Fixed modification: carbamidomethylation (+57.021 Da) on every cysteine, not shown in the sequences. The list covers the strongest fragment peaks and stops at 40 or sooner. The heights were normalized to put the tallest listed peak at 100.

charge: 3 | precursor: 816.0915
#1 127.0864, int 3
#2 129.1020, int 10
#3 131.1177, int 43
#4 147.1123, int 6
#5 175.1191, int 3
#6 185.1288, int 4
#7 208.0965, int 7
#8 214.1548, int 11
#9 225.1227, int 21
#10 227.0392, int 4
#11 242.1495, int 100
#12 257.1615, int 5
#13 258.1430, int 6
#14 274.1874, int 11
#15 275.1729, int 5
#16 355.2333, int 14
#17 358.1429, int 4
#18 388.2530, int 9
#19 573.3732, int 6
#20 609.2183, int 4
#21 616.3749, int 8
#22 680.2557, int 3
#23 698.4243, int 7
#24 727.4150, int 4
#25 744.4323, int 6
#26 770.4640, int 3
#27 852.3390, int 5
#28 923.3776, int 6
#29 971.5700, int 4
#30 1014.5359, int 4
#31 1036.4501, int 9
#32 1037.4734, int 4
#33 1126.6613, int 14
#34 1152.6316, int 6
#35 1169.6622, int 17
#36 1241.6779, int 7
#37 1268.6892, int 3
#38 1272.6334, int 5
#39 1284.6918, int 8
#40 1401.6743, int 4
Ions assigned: 147.1123 (y(1)) | 275.1729 (y(2)) | 388.2530 (y(3)) | 616.3749 (y(5)) | 744.4323 (y(6)) | 971.5700 (y(8)) | 1169.6622 (y(10)) | 1284.6918 (y(11)) | 242.1495 (b(2)) | 355.2333 (b(3)) | 129.1020 (y(1)-H2O) | 257.1615 (y(2)-H2O) | 258.1430 (y(2)-NH3) | 727.4150 (y(6)-NH3) | 1152.6316 (y(10)-NH3) | 225.1227 (b(2)-NH3) | 214.1548 (a(2)) | 185.1288 (internal-IA)
Best candidate: LQIASDENYKDPTNLQGK[Carbamyl]LQK [0.85]
Mods: carbamylation on K18 | Formula: C105H172N30O37 | Monoisotopic mass: 2445.2500 Da | Share of listed intensity explained: 60% | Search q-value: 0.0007 | Protein: Spectrin alpha chain, non-erythrocytic 1 (SPTAN1, Q13813) | Organism: Homo sapiens | Neutral mass: 2445.253 Da | Residues whose order the peaks leave open: L1-Q2, A4-K10, P12-T13, N14-L15, G17-K18

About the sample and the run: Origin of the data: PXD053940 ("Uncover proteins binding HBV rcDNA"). The analysed material came from Homo sapiens. Host proteins taking part in repair of hepatitis B virus relaxed circular DNA into cccDNA were sought with an in vitro repair system. Streptavidin beads carrying biotinylated HBV rcDNA, or beads without rcDNA as control, were incubated with HepG2-NTCP-K7 cell extract, and the bound proteins were identified by mass spectrometry. Recorded for this sample: strain: HepG2-NTCP-K7; material: cell extract; time: 5 min; extract: streptavidin bead pull-down, urea elution. The digestion used trypsin. Acquisition details: instrument Orbitrap Exploris 480, fragmentation HCD.